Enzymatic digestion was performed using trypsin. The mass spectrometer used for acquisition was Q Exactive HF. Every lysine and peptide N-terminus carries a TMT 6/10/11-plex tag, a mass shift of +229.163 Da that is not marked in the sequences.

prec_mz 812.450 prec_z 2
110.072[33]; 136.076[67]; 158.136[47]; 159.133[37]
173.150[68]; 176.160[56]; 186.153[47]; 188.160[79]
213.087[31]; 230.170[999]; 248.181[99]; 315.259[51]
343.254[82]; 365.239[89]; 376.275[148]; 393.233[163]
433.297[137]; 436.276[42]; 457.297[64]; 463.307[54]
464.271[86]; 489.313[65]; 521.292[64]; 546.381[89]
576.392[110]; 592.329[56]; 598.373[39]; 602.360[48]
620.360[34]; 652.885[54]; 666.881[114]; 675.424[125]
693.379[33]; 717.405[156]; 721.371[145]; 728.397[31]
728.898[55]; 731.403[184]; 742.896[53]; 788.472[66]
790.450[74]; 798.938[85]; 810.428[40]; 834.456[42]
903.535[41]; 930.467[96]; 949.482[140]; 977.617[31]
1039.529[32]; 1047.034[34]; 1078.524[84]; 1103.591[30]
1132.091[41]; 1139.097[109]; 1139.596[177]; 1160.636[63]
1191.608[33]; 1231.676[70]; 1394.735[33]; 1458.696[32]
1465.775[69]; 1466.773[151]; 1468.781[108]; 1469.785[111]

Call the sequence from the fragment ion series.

The 2+ precursor at m/z 812.450 corresponds to a neutral mass of 1622.885 Da.

The y-ion series, read from the C-terminus, with a start of 19.018 (water plus a proton):
y1 376.275: +357.257 = K(+229.16)
y2 433.297: +57.022 = G
y3 546.381: +113.084 = L/I
y4 675.424: +129.043 = E
y5 790.450: +115.026 = D
y6 903.535: +113.085 = L/I
y? 1160.636: +257.101 = tentatively A + W, or E + Q, order unknown
y? 1231.676: +71.040 = A
Final y -> MH+: 392.22 = Y with the terminal +229.16

For the b series, read from the N-terminus and start from a proton (1.007):
b1 393.233: +392.226 = Y with the terminal +229.16
b2 464.271: +71.038 = A
b3 521.292: +57.021 = G
b4 592.329: +71.037 = A
b5 721.371: +129.042 = E
b6 834.456: +113.085 = L/I
b7 949.482: +115.026 = D
b8 1078.524: +129.042 = E
b9 1191.608: +113.084 = L/I
Remaining mass between the last b ion and MH+ - H2O: 414.27 = tentatively G + K(+229.16), order unknown

We match the spectrum to YAGAEIDELGK, calculated mass 1622.892 Da. The steps do not tell L from I, so the letters chosen there are not shown by the ladders.

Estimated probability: 99%
Marked peaks: imm(Y) (136.08), tag ion (230.17), a1 (365.24), y1 (376.28), b1 (393.23), y2 (433.30), a2 (436.28), b2 (464.27), b3 (521.29), y3 (546.38), b4 (592.33), y4 (675.42), a5 (693.38), b5 (721.37), y5 (790.45), b6 (834.46), y6 (903.54), b7 (949.48), b8 (1078.52), y9 (1160.64), b9 (1191.61), y10 (1231.68)